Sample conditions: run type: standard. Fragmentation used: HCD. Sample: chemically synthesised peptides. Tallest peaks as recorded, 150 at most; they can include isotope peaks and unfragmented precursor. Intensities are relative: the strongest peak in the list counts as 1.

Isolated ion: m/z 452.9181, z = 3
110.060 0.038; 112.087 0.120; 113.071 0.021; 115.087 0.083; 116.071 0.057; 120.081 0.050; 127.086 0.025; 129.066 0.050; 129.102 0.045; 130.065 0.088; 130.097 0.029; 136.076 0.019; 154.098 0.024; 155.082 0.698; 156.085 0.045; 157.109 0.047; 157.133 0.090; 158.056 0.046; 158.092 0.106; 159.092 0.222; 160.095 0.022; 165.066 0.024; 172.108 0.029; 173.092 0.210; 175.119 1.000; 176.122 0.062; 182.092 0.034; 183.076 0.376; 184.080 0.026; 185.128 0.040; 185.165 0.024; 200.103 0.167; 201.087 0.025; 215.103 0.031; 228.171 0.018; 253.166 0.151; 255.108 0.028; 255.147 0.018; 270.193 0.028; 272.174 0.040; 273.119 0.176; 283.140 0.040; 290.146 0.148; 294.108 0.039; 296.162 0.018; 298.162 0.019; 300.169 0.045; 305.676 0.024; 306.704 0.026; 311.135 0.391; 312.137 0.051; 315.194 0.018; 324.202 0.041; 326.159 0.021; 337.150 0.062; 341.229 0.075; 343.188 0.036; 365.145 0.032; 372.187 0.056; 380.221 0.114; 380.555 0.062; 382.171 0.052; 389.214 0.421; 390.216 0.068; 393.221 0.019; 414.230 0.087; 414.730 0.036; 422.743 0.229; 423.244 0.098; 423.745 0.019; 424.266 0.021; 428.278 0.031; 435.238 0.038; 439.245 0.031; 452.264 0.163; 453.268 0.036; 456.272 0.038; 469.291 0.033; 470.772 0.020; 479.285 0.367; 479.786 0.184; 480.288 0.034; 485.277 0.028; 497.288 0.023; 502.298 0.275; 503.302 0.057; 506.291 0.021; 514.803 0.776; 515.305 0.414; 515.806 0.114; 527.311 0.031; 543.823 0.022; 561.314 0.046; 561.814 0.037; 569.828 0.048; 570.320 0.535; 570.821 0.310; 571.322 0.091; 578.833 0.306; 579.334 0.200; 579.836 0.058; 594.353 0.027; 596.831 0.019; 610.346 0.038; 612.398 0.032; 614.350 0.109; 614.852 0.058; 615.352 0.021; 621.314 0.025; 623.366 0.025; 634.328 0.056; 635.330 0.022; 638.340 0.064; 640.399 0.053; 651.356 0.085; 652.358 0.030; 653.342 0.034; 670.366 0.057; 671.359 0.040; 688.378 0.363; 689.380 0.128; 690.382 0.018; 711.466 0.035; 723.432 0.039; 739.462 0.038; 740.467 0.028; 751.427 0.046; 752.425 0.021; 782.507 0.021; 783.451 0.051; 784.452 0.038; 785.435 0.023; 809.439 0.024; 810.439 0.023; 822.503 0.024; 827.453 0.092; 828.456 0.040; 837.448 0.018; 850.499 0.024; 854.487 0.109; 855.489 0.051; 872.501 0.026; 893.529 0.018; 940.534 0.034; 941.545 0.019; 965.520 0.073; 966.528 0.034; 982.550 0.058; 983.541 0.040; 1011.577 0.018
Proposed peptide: EAQALRWLVDR, probability 0.99
Mods: none
Precursor error: +1.1 ppm
Measured neutral mass: 1355.732 Da
Residues the ladder does not order: none
What each peak is:
m/z 175.119: y1
m/z 514.803: y8^2
m/z 570.320: y9-17^2
m/z 389.214: y3
m/z 515.305: y8^2 13C
m/z 311.135: b3-18
m/z 183.076: b2-18
m/z 479.285: y7^2
m/z 688.378: y5
m/z 570.821: y9-17^2 13C
m/z 578.833: y9^2
m/z 502.298: y4
m/z 422.743: y6^2
m/z 159.092: Imm-W
m/z 173.092: a2
m/z 579.334: y9^2 13C
m/z 479.786: y7^2 13C
m/z 273.119: y2-17
m/z 200.103: AQ internal
m/z 290.146: y2
m/z 689.380: y5 13C
m/z 112.087: Imm-R-17
m/z 515.806: y8^2 13C2
m/z 614.350: y10^2
m/z 158.092: y1-17
m/z 423.244: y6^2 13C
m/z 827.453: y6-17
m/z 571.322: y9-17^2 13C2
m/z 157.133: AL-28 internal
m/z 414.230: y6-17^2
m/z 651.356: b6-18
m/z 341.229: ALR internal
m/z 390.216: y3 13C
m/z 176.122: y1 13C
m/z 579.836: y9^2 13C2
m/z 614.852: y10^2 13C
m/z 670.366: y5-18
m/z 503.302: y4 13C
m/z 372.187: y3-17
m/z 382.171: b4-18
m/z 312.137: b3-18 13C
m/z 569.828: y9-18^2
m/z 157.109: y1-18
m/z 300.169: WL internal
m/z 185.128: AL internal
m/z 828.456: y6-17 13C
m/z 272.174: WL-28 internal
m/z 456.272: LRW internal
m/z 343.188: RW internal
m/z 414.730: y6-17^2 13C
m/z 480.288: y7^2 13C2
m/z 940.534: y7-17
m/z 469.291: QALR internal
m/z 527.311: ALRW internal
m/z 215.103: VD internal
m/z 652.358: b6-18 13C
m/z 172.108: AQ-28 internal
m/z 270.193: LR internal
m/z 184.080: b2-18 13C
m/z 201.087: b2
m/z 160.095: Imm-W 13C
m/z 506.291: y8-17^2
m/z 615.352: y10^2 13C2
m/z 470.772: y7-17^2
m/z 941.545: y7-17 13C
m/z 423.745: y6^2 13C2
m/z 1011.577: y8-17
m/z 690.382: y5 13C2
m/z 315.194: RW-28 internal